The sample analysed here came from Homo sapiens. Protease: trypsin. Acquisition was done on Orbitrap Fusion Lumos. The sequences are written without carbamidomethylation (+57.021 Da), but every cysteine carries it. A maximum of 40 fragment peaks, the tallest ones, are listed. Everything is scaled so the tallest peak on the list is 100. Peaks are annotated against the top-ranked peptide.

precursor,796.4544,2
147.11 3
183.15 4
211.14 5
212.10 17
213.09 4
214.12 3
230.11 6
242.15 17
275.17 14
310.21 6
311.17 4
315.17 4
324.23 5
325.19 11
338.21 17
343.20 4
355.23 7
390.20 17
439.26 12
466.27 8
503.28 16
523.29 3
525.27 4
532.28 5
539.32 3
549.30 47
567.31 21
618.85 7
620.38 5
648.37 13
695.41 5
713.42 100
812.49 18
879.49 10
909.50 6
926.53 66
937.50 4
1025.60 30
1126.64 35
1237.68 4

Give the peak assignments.
147.11 y1 +K | 275.17 y3 +GA | 390.20 y4 +D | 503.28 y5 +I | 713.42 y7 +PI | 812.49 y8 +V | 926.53 y9 +N | 1025.60 y10 +V | 1126.64 y11 +T | 338.21 b3 +[-17.0265]-QLL | 466.27 b4 +Q | 567.31 b5 +T | 879.49 b8 +VNV | 695.41 y7-H2O | 909.50 y9-NH3 | 1237.68 y12-NH3 | 618.85 y12-H2O++ | 549.30 b5-H2O | 648.37 b6-H2O | 310.21 a3 | 539.32 a5 | 183.15 internal-PI-CO | 211.14 internal-PI | 212.10 internal-QT-H2O | 214.12 internal-VN | 230.11 internal-QT | 242.15 internal-LQ | 311.17 internal-NVP | 315.17 internal-TVN | 324.23 internal-PII | 325.19 internal-LQT-H2O | 343.20 internal-LQT | 355.23 internal-LLQ | 439.26 internal-PIID

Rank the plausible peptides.
[-17.0265]-QLLQTVNVPIIDGAK (almost certain)